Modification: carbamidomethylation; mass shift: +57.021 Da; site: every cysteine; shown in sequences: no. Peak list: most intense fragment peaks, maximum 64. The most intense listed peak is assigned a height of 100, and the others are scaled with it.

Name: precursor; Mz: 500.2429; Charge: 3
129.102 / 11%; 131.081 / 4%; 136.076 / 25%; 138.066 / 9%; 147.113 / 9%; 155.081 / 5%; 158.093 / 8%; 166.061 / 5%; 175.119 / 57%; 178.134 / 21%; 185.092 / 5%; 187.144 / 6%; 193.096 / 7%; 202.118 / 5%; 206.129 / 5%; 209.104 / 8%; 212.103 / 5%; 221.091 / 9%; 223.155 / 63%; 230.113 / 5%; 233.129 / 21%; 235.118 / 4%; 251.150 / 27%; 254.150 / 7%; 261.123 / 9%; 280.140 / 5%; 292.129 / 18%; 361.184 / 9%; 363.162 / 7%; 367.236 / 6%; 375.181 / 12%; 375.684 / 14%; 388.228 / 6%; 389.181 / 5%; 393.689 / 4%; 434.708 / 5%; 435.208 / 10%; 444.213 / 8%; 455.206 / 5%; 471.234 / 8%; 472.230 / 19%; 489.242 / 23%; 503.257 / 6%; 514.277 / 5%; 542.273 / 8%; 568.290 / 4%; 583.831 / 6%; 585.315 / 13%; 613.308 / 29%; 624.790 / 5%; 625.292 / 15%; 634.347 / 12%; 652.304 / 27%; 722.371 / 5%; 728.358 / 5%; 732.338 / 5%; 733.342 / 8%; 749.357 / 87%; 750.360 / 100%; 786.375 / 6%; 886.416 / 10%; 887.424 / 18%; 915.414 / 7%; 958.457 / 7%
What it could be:
#1 HIGYAAHPYQADR	99%
Chemical formula: C67H95N21O19
Theoretical neutral mass: 1497.7113 Da
Share of listed intensity explained: 71%
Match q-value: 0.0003
Observed mass: 1497.707 Da
Stretches of unproven order: H1-I2, G3-Y4, A11-D12
Fragment assignments: imm(Y) at 136.076, y1-17 at 158.093, y1 at 175.119, int GY-28 at 193.096, int AH at 209.104, int GY at 221.091, a2 at 223.155, int PY-28 at 233.129, int HP at 235.118, b2 at 251.150, int PY at 261.123, int AAH at 280.140, int YQ at 292.129, y3 at 361.184, y6^2 at 375.181, b7^2 at 375.684, int PYQ at 389.181, y7-18^2 at 434.708, b4 at 471.234, y4 at 489.242, a5 at 514.277, b5 at 542.273, a6 at 585.315, b6 at 613.308, y11^2 at 624.790, y5 at 652.304, a7 at 722.371, y6-17 at 732.338, y6 at 749.357, b7 at 750.360, y7 at 886.416

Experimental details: Digestion of the proteins employed trypsin. Instrument: Q Exactive Plus; fragmentation: HCD.